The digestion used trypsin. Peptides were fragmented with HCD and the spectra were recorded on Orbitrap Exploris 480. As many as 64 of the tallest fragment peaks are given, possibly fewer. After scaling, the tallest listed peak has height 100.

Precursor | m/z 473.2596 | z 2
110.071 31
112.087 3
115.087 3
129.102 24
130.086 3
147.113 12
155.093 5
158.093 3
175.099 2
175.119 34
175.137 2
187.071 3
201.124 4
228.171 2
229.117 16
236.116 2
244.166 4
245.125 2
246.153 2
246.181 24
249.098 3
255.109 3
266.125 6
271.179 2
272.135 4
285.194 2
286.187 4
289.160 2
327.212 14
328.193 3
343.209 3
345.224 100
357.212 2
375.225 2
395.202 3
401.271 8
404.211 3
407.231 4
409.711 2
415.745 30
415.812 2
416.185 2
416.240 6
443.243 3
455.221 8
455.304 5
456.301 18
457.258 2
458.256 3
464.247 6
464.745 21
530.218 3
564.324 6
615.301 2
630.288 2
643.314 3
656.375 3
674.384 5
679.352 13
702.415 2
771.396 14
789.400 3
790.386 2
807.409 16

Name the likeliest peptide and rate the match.
* DREELKR (prob. 0.95)

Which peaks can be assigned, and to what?
175.119 y1, 674.384 y5, 415.745 y6^2, 272.135 b2, 530.218 b4, 643.314 b5, 771.396 b6, 158.093 y1-NH3, 286.187 y2-NH3, 656.375 y5-H2O, 407.231 y6-NH3^2, 255.109 b2-NH3, 464.247 precursor-H2O^2, 464.745 precursor-NH3^2, 112.087 immonium R-NH3

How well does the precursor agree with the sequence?
The error is +0.7 ppm relative to the theoretical m/z of 473.2592.

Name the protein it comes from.
Sel1 domain protein repeat-containing protein (Amuc_1976, B2UNS3), residues 187 to 193.

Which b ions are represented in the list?
b2, b4, b5 and b6.